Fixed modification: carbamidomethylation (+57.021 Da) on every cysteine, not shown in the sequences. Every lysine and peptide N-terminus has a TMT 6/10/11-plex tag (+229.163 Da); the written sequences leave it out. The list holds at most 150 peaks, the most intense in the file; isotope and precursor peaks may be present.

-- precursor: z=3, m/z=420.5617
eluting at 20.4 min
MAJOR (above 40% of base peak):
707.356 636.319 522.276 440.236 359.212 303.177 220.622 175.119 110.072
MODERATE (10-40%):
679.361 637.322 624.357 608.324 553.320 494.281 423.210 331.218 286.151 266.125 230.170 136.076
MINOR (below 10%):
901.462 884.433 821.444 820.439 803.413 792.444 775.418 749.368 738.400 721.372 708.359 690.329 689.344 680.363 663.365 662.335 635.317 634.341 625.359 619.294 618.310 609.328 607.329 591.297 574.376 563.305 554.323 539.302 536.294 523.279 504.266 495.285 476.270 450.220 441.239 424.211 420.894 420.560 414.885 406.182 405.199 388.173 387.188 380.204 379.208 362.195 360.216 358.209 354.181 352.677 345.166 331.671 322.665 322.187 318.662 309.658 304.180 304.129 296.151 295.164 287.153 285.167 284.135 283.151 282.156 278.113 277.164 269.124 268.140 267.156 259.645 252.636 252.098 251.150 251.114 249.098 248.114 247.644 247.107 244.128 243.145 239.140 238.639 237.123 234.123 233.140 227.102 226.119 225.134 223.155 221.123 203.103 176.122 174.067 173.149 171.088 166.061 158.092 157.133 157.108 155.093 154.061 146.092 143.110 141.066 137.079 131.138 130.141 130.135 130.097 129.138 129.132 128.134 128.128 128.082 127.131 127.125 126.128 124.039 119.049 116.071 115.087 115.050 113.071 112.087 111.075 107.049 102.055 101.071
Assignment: EYNALHQR - very high
Calculated monoisotopic mass: 1258.6621 Da | Backbone bonds with an ion: 7 of 7 | Order taken from the database: none
Fragment matches:
- b3+, 636.319
- y3+, 440.236
- imm. H, 110.072
- b1+, 359.212
- b2+, 522.276
- y3++, 220.622
- y1+, 175.119
- y2+, 303.177
- b4+, 707.356
- imm. Y, 136.076
- y4+, 553.320
- a4+, 679.361
- y2-NH3+, 286.151
- a3+, 608.324
- cleaved tag, 230.170
- b3+ iso1, 637.322
- a1+, 331.218
- a2+, 494.281
- y3-NH3+, 423.210
- HQ internal, 266.125
- y5+, 624.357
- y3+ iso1, 441.239
- reporter ion, 127.125
- reporter ion, 126.128
- reporter ion, 127.131
- reporter ion, 128.128
- b2+ iso1, 523.279
- LH internal, 251.150
- reporter ion, 129.132
- reporter ion, 128.134
- b4+ iso1, 708.359
- y1-NH3+, 158.092
- reporter ion, 131.138
- y3++ iso1, 221.123
- reporter ion, 130.141
- b5+, 820.439
- reporter ion, 129.138
- imm. R-NH3, 112.087
- reporter ion, 130.135
- b2-H2O+, 504.266
- a4+ iso1, 680.363
- y2-H2O+, 285.167
- y2+ iso1, 304.180
- y4++, 277.164
- b1+ iso1, 360.216
- y4+ iso1, 554.323
- y1-H2O+, 157.108
- precursor+++, 420.560
- y6+, 738.400
- y4-NH3+, 536.294
- a3+ iso1, 609.328
- a5+, 792.444
- LHQ internal, 379.208
- precursor-NH3+++, 414.885
- b5-NH3+, 803.413
- ALH internal, 322.187
- YN internal, 278.113
- b4-NH3+, 690.329
- y7+, 901.462
- y5+ iso1, 625.359
- LH-CO internal, 223.155
- imm. H iso1, 111.075
- b5+ iso1, 821.444
- b3-NH3+, 619.294
- a2+ iso1, 495.285
- y5-NH3+, 607.329
- y1+ iso1, 176.122
- imm. Y iso1, 137.079
- imm. E, 102.055
- y3-NH3+ iso1, 424.211
- y7-NH3+, 884.433
- imm. Q, 101.071
- b4-H2O+, 689.344
- precursor+++ iso1, 420.894
- y2-NH3+ iso1, 287.153
- y6-NH3+, 721.372
- b3-H2O+, 618.310

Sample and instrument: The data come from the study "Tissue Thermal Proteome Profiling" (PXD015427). This sample is of Rattus norvegicus origin. Proteins were proteolysed with trypsin. MS instrument: Q Exactive | fragmentation: HCD.